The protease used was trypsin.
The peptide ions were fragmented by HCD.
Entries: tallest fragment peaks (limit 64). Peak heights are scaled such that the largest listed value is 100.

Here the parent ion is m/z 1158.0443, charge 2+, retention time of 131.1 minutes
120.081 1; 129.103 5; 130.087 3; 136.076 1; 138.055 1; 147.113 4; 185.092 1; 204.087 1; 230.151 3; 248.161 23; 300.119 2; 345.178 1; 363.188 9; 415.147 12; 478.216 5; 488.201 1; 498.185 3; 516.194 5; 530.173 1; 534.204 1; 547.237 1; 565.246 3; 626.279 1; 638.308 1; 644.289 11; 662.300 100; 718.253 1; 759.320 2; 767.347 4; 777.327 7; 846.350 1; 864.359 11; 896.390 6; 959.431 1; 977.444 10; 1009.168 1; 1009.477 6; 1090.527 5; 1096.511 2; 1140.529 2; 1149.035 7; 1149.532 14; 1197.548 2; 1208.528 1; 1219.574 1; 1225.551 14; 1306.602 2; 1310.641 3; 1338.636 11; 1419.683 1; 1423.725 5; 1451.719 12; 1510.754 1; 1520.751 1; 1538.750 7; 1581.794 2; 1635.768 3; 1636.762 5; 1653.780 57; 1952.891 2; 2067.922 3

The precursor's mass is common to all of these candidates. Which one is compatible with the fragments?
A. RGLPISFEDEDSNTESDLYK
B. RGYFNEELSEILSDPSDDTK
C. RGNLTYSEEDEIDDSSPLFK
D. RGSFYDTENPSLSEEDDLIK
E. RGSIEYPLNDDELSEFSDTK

B, peptide RGYFNEELSEILSDPSDDTK. Matched fragment ions of the b and y series: 2 for A, 25 for B, 1 for C, 1 for D and 5 for E.

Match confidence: almost certain, 99%
Peak labels: Imm-F = 120.081, y(1)-H2O = 129.103, y(1)-NH3 = 130.087, Imm-Y = 136.076, y(1) = 147.113, int(PS) = 185.092, y(2)-H2O = 230.151, y(2) = 248.161, int(SDP) = 300.119, y(3)-H2O = 345.178, y(3) = 363.188, int(DPSD) = 415.147, y(4) = 478.216, int(PSDDT) = 516.194, y(5)-H2O = 547.237, y(5) = 565.246, b(5) = 638.308, y(6)-H2O = 644.289, y(6) = 662.300, y(7)-H2O = 759.320, b(6) = 767.347, y(7) = 777.327, y(8)-H2O = 846.350, y(8) = 864.359, b(7) = 896.390, y(9)-H2O = 959.431, y(9) = 977.444, b(8) = 1009.477, y(10) = 1090.527, b(9) = 1096.511, precursor-H2O^2 = 1149.035, precursor-NH3^2 = 1149.532, a(10) = 1197.548, b(10)-NH3 = 1208.528, y(11) = 1219.574, b(10) = 1225.551, y(12) = 1306.602, a(11) = 1310.641, b(11) = 1338.636, y(13) = 1419.683, a(12) = 1423.725, b(12) = 1451.719, a(13) = 1510.754, b(13)-H2O = 1520.751, b(13) = 1538.750, b(14)-H2O = 1635.768, b(14)-NH3 = 1636.762, b(14) = 1653.780, b(17) = 1952.891, b(18) = 2067.922